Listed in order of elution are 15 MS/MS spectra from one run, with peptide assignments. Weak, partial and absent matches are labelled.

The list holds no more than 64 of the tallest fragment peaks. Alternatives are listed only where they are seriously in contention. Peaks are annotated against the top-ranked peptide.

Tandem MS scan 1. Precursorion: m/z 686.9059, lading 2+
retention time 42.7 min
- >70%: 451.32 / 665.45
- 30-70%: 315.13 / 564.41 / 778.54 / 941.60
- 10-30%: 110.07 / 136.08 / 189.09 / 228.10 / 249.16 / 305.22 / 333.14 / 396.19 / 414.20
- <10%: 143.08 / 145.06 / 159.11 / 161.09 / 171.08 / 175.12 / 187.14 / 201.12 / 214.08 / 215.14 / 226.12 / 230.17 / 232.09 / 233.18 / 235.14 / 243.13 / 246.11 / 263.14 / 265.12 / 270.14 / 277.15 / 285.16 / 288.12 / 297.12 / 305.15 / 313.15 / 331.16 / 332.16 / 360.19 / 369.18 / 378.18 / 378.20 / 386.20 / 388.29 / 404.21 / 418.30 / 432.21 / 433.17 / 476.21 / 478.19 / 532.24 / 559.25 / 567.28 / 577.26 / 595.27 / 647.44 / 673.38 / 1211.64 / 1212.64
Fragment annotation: 136.08 -> imm Y, 145.06 -> internal SG, 161.09 -> a2, 171.08 -> b2-H2O, 187.14 -> internal IT-CO, 189.09 -> b2, 214.08 -> internal SGS-H2O, 215.14 -> internal IT, 228.10 -> b3-H2O, 232.09 -> internal SGS, 235.14 -> internal VY-CO, 246.11 -> b3, 249.16 -> internal YI-CO, 263.14 -> internal VY, 277.15 -> internal YI, 305.15 -> a4, 305.22 -> tag ion, 315.13 -> b4-H2O, 331.16 -> internal SGSV, 333.14 -> b4, 360.19 -> internal YIT-H2O, 378.20 -> internal YIT, 404.21 -> a5, 414.20 -> b5-H2O, 432.21 -> b5, 451.32 -> y1, 564.41 -> y2, 567.28 -> a6, 577.26 -> b6-H2O, 595.27 -> b6, 647.44 -> y3-H2O, 665.45 -> y3, 778.54 -> y4, 941.60 -> y5
Assignment: TSGSVYITLK[+304.2071] [99%]

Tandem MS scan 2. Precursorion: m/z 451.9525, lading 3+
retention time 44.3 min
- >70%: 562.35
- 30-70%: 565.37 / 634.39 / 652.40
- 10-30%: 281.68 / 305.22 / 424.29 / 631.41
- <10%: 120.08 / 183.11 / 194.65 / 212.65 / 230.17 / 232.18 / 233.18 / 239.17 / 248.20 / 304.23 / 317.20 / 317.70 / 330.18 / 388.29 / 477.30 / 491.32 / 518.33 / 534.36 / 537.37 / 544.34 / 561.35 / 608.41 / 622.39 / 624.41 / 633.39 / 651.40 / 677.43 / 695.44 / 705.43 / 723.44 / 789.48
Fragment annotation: 120.08 -> imm F, 305.22 -> tag ion, 424.29 -> a1, 534.36 -> y2, 537.37 -> a2, 565.37 -> b2, 624.41 -> a3, 631.41 -> y3, 634.39 -> b3-H2O, 652.40 -> b3, 695.44 -> a4, 705.43 -> b4-H2O, 723.44 -> b4, 789.48 -> y5
Assignment: [+304.2071]-FISAPT[-18.0106]K[+304.2071] [90%]

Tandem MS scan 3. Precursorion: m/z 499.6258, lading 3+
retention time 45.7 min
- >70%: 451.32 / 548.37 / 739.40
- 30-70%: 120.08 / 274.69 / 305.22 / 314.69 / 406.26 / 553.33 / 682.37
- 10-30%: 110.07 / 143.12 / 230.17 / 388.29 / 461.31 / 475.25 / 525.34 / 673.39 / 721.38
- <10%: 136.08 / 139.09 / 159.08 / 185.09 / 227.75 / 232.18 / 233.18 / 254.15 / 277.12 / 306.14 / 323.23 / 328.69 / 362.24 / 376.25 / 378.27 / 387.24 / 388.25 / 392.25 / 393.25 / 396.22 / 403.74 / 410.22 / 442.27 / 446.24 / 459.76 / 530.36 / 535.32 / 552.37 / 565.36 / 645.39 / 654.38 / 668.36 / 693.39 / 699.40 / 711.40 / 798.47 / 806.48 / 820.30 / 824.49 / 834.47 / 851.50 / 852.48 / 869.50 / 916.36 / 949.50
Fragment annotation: 120.08 -> imm F, 274.69 -> y2++, 277.12 -> internal FE, 305.22 -> tag ion, 314.69 -> y3-NH3++, 378.27 -> a1, 406.26 -> b1, 451.32 -> y1, 525.34 -> a2, 530.36 -> y2-H2O, 535.32 -> b2-H2O, 548.37 -> y2, 553.33 -> b2, 645.39 -> y3, 654.38 -> a3, 682.37 -> b3, 711.40 -> a4, 721.38 -> b4-H2O, 739.40 -> b4, 798.47 -> y5-NH3, 824.49 -> a5, 834.47 -> b5-H2O, 852.48 -> b5, 949.50 -> b6
Assignment: [+304.2071]-TFEGID[-18.0106]PK[+304.2071] [90%]

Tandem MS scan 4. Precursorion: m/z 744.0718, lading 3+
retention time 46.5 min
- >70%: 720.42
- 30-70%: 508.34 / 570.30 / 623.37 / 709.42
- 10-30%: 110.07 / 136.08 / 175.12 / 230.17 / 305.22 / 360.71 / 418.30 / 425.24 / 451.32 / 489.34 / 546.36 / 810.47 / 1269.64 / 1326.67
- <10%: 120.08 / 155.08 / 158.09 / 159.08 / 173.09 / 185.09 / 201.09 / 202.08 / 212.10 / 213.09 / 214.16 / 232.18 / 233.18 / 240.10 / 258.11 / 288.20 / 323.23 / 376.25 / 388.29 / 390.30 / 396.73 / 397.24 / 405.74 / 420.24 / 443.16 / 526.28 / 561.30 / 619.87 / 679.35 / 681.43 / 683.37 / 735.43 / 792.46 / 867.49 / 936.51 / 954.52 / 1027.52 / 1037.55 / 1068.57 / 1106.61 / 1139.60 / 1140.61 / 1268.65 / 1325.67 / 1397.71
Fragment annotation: 136.08 -> imm Y, 159.08 -> internal TG, 173.09 -> internal AE-CO, 185.09 -> internal PD-CO, 201.09 -> internal AE, 202.08 -> internal SN, 213.09 -> internal PD, 240.10 -> internal EQ-H2O, 258.11 -> internal EQ, 305.22 -> tag ion, 360.71 -> y4++, 390.30 -> a1, 418.30 -> b1, 451.32 -> y1, 489.34 -> b2, 508.34 -> y2, 546.36 -> b3, 623.37 -> y3, 681.43 -> a4, 709.42 -> b4, 720.42 -> y4, 792.46 -> b5-H2O, 810.47 -> b5, 867.49 -> b6, 936.51 -> b7-H2O, 954.52 -> b7, 1068.57 -> b8, 1139.60 -> b9, 1140.61 -> b9 isotope, 1268.65 -> b10, 1269.64 -> b10 isotope
Assignment: [+304.2071]-IAGYTGSNAEQIPDGK[+304.2071] with an M+1 precursor [95%]

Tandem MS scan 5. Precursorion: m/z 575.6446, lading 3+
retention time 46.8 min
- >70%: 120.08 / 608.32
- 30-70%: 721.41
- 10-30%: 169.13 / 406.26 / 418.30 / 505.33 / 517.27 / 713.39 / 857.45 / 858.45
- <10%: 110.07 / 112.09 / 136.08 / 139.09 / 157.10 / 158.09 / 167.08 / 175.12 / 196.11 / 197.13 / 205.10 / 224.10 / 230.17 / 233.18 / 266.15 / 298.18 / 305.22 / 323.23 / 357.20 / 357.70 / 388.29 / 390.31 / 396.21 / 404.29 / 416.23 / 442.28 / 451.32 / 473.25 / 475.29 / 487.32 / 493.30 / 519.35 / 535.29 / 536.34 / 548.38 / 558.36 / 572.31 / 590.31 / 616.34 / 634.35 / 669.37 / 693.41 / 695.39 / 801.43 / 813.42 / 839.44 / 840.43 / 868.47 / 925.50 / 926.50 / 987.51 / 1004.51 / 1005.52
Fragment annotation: no assignments
Assignment: unidentified

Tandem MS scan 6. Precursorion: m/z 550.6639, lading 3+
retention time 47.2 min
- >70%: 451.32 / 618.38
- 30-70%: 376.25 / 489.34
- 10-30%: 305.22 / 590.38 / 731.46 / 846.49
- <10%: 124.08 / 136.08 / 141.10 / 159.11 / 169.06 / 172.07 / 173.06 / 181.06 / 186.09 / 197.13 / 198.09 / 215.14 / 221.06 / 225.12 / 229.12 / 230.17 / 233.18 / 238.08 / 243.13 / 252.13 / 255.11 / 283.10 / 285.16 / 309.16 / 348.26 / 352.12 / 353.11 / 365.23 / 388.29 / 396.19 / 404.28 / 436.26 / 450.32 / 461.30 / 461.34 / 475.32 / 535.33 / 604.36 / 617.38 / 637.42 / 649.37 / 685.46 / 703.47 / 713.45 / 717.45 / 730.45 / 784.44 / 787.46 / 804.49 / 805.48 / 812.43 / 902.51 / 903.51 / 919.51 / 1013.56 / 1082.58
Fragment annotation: no assignments
Assignment: unidentified

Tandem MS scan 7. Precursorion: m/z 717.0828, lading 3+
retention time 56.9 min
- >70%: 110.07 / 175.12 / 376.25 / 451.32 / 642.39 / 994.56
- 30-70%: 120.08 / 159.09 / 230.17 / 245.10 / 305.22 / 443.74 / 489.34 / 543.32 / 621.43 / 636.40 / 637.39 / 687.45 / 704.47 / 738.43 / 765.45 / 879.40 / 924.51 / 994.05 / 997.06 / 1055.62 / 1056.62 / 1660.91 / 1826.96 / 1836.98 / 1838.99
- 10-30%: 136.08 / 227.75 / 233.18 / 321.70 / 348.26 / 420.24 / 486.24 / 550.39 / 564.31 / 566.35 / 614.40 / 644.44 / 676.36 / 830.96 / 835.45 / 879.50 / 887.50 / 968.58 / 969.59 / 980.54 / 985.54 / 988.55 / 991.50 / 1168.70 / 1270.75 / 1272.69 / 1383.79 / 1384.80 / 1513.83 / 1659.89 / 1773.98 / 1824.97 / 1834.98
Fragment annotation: 120.08 -> imm F, 136.08 -> imm Y, 175.12 -> y1, 305.22 -> tag ion, 348.26 -> a1, 376.25 -> b1, 489.34 -> b2, 636.40 -> b3, 687.45 -> y3-NH3, 704.47 -> y3, 765.45 -> b4, 879.50 -> b5, 968.58 -> y5, 969.59 -> y5 isotope, 980.54 -> b6, 1055.62 -> y6, 1056.62 -> y6 isotope, 1168.70 -> y7, 1383.79 -> y9, 1384.80 -> y9 isotope, 1659.89 -> y11, 1660.91 -> y11 isotope
Assignment: [+304.2071]-AIFENTLSTYPK[+304.2071]R with an M+1 precursor [99%]

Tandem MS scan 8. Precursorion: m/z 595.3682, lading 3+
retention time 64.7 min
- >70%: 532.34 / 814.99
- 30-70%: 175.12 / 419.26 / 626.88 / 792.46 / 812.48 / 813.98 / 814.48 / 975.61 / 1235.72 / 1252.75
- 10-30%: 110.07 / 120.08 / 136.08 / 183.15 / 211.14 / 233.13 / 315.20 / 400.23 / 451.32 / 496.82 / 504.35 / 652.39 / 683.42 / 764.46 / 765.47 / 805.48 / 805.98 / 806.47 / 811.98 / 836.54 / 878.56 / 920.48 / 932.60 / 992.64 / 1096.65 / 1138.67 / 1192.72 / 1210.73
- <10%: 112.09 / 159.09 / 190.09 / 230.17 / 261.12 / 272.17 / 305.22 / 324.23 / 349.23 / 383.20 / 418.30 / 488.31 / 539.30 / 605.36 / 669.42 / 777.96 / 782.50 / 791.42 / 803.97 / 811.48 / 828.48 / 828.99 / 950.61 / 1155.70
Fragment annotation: 112.09 -> imm R-NH3, 136.08 -> imm Y, 175.12 -> y1, 183.15 -> internal LP-CO, 211.14 -> internal LP, 233.13 -> internal PY-CO, 261.12 -> internal PY, 305.22 -> tag ion, 324.23 -> internal PLI, 383.20 -> y3-NH3, 400.23 -> y3, 419.26 -> b1, 488.31 -> y8-NH3++, 496.82 -> y8++, 504.35 -> a2, 532.34 -> b2, 539.30 -> y4-NH3, 626.88 -> y10++, 652.39 -> y5-NH3, 669.42 -> y5, 683.42 -> y11++, 764.46 -> a4, 765.47 -> y6-NH3, 782.50 -> y6, 792.46 -> b4, 878.56 -> y7-NH3, 975.61 -> y8-NH3, 992.64 -> y8, 1138.67 -> y9-NH3, 1155.70 -> y9, 1235.72 -> y10-NH3, 1252.75 -> y10
Assignment: [+304.2071]-NLPYPLILRPQR [99%]

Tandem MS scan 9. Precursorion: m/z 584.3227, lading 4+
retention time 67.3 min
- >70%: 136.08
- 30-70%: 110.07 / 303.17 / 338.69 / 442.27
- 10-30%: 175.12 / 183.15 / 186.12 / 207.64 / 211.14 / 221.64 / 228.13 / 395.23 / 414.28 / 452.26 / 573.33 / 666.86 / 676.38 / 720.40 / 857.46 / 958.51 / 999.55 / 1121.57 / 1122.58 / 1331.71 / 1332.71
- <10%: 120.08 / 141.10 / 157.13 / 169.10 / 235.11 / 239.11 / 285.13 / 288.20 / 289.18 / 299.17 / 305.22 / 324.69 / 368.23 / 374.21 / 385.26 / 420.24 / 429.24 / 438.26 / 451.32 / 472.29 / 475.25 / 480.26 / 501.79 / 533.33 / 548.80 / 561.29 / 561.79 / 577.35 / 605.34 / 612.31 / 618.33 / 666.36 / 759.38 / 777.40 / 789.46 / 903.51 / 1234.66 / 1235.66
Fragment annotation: 110.07 -> imm H, 120.08 -> imm F, 136.08 -> imm Y, 175.12 -> y1, 183.15 -> internal PL-CO, 211.14 -> internal PL, 221.64 -> b1++, 228.13 -> y4-NH3++, 235.11 -> internal YA, 239.11 -> internal TH, 285.13 -> internal HF, 288.20 -> y2, 299.17 -> internal ALN, 303.17 -> b2++, 305.22 -> tag ion, 338.69 -> b3++, 368.23 -> y3-NH3, 374.21 -> internal PLY, 385.26 -> y3, 395.23 -> b4++, 414.28 -> a1, 429.24 -> y7++, 442.27 -> b1, 452.26 -> b5++, 472.29 -> y4, 475.25 -> internal PLYT, 501.79 -> b6++, 561.29 -> y9++, 561.79 -> y9++ isotope, 573.33 -> y5, 577.35 -> a2, 605.34 -> b2, 612.31 -> internal PLYTH, 666.36 -> y11++, 666.86 -> y11++ isotope, 676.38 -> b3, 720.40 -> y6, 759.38 -> internal PLYTHF, 789.46 -> b4, 857.46 -> y7, 903.51 -> b5, 958.51 -> y8, 1121.57 -> y9, 1122.58 -> y9 isotope, 1234.66 -> y10, 1235.66 -> y10 isotope, 1331.71 -> y11, 1332.71 -> y11 isotope
Assignment: [+304.2071]-HYALNVPLYTHFTSPIR with an M+1 precursor [99%]

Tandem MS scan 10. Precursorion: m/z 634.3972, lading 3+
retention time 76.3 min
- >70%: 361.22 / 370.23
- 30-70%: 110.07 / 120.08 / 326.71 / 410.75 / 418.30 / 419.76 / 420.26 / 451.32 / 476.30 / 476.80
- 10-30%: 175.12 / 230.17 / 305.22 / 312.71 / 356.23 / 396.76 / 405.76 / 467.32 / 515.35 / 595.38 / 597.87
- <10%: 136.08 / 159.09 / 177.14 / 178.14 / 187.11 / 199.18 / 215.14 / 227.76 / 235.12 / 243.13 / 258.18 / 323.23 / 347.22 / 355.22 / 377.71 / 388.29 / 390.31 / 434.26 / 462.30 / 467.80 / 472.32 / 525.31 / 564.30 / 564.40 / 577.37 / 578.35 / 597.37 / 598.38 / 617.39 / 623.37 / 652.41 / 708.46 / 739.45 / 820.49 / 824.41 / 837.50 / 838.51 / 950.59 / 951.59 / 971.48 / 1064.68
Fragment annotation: no assignments
Assignment: not identified

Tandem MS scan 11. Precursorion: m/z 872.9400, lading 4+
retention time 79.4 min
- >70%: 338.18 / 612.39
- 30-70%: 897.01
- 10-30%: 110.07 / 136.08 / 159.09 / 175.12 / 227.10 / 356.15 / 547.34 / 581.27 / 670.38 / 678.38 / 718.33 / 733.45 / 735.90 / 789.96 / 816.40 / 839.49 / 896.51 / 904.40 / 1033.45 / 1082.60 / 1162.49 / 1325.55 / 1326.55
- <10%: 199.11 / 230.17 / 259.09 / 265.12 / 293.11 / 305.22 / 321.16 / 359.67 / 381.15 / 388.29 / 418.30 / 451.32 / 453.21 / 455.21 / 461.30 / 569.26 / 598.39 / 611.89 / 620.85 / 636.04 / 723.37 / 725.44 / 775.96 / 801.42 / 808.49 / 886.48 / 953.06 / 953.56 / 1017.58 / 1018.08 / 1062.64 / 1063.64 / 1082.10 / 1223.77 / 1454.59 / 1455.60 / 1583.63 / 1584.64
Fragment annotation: 110.07 -> imm H, 136.08 -> imm Y, 159.09 -> imm W, 175.12 -> y1, 199.11 -> internal PE-CO, 227.10 -> internal PE, 259.09 -> internal EE, 265.12 -> internal EY-CO, 293.11 -> internal EY, 305.22 -> tag ion, 321.16 -> y2-NH3, 338.18 -> y2, 356.15 -> internal PEE, 359.67 -> y5++, 381.15 -> internal HQD, 418.30 -> b1, 453.21 -> y3, 455.21 -> internal PEEV, 547.34 -> b2, 569.26 -> internal PEEVN, 581.27 -> y4, 612.39 -> b5++, 678.38 -> b3, 718.33 -> y5, 725.44 -> b7++, 789.96 -> b8++, 839.49 -> b9++, 896.51 -> b10++, 897.01 -> b10++ isotope, 904.40 -> y6, 953.06 -> b11++, 953.56 -> b11++ isotope, 1017.58 -> b12++, 1018.08 -> b12++ isotope, 1033.45 -> y7, 1082.10 -> b13++, 1082.60 -> b13++ isotope, 1162.49 -> y8, 1223.77 -> b5, 1325.55 -> y9, 1326.55 -> y9 isotope, 1454.59 -> y10, 1455.60 -> y10 isotope, 1583.63 -> y11, 1584.64 -> y11 isotope
Assignment: [+304.2071]-LEMIK[+304.2071]PEEVNLEEYEEWHQDYR with an M+1 precursor [99%]

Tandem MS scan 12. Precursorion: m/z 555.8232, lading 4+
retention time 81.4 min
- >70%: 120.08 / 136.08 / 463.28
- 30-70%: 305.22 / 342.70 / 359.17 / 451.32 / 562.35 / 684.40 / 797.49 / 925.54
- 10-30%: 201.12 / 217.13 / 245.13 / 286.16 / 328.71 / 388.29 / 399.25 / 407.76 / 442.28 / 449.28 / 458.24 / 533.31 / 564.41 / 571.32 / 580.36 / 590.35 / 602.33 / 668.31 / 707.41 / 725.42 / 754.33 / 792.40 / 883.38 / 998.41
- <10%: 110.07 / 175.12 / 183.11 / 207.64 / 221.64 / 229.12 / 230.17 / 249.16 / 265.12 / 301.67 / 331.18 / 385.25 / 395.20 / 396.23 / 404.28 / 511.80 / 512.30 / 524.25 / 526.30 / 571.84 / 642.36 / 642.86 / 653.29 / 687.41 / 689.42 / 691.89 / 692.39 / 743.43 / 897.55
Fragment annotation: no assignments
Assignment: no reliable match

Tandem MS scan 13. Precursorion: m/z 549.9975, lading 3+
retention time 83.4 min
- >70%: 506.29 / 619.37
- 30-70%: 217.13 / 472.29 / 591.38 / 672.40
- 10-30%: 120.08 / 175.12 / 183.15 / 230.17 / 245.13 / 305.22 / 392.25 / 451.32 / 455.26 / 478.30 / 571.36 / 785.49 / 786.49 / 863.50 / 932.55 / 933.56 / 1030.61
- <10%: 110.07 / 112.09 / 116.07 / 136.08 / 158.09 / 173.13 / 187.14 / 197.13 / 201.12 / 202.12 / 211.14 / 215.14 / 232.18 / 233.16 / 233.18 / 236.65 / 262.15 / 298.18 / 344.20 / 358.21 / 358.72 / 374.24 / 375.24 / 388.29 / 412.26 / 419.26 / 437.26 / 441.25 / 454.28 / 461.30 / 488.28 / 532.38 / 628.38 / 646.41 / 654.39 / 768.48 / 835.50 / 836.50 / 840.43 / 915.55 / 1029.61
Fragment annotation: 112.09 -> imm R-NH3, 120.08 -> imm F, 158.09 -> y1-NH3, 173.13 -> internal TV-CO, 175.12 -> y1, 183.15 -> internal IP-CO, 187.14 -> internal IT-CO, 197.13 -> internal VP, 201.12 -> internal TV, 211.14 -> internal IP, 215.14 -> internal IT, 217.13 -> internal PF-CO, 236.65 -> y4++, 245.13 -> internal PF, 262.15 -> y2, 298.18 -> internal TVP, 305.22 -> tag ion, 358.21 -> y3-NH3, 375.24 -> y3, 392.25 -> b1, 454.28 -> y4-H2O, 455.26 -> y4-NH3, 472.29 -> y4, 478.30 -> a2, 488.28 -> b2-H2O, 506.29 -> b2, 571.36 -> y5, 591.38 -> a3, 619.37 -> b3, 654.39 -> y6-H2O, 672.40 -> y6, 785.49 -> y7, 835.50 -> a5, 863.50 -> b5, 932.55 -> y8, 1029.61 -> y9
Assignment: [+304.2071]-SNIPFITVPLSR [99%]

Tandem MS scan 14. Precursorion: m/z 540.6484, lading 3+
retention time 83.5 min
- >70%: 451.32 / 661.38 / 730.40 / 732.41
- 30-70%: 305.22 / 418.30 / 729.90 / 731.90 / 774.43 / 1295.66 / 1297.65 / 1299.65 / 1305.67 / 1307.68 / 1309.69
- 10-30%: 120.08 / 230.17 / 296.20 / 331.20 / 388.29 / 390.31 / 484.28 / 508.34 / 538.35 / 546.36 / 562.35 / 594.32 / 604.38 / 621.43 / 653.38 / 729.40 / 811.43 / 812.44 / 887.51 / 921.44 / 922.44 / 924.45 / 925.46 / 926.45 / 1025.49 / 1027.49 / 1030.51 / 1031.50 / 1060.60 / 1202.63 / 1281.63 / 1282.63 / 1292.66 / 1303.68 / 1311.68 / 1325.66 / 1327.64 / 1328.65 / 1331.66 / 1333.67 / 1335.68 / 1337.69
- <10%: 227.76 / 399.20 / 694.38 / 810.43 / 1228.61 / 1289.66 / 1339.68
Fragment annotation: 305.22 -> tag ion, 390.31 -> a1, 418.30 -> b1, 451.32 -> y1, 538.35 -> y2, 604.38 -> b2, 653.38 -> y3, 1202.63 -> y7
Assignment: [+304.2071]-LWLLDDSK[+304.2071] + a sodium ion in place of a proton (+21.982 Da) (site open) [40%]

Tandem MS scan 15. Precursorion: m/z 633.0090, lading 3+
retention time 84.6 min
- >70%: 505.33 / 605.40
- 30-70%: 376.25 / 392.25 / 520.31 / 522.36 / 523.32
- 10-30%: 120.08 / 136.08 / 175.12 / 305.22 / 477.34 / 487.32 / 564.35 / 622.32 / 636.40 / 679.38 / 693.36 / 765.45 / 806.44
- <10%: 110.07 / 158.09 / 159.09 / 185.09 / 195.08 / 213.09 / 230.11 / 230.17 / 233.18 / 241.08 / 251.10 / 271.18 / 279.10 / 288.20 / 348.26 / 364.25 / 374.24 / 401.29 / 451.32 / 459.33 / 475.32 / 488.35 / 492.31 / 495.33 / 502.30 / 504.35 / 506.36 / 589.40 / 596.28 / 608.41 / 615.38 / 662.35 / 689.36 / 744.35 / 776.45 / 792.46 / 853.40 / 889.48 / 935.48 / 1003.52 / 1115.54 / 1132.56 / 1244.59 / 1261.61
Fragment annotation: 120.08 -> imm F, 136.08 -> imm Y, 158.09 -> y1-NH3, 175.12 -> y1, 271.18 -> y2-NH3, 288.20 -> y2, 305.22 -> tag ion, 348.26 -> a1, 376.25 -> b1, 401.29 -> y3, 495.33 -> a2, 523.32 -> b2, 564.35 -> y4, 608.41 -> a3, 636.40 -> b3, 662.35 -> y5-NH3, 679.38 -> y5, 765.45 -> b4, 792.46 -> y6, 889.48 -> y7, 1003.52 -> y8, 1115.54 -> y9-NH3, 1132.56 -> y9, 1244.59 -> y10-NH3, 1261.61 -> y10
Assignment: [+304.2071]-AFLEENN[-17.0265]LDYIIR [40%]; alternatively [+304.2071]-AFLEEN[-17.0265]NLDYIIR [35%]

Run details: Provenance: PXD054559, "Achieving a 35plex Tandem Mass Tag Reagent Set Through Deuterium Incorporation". Species: Homo sapiens. Conditions of this sample: material: cells. Digested with trypsin. Fragmentation by HCD.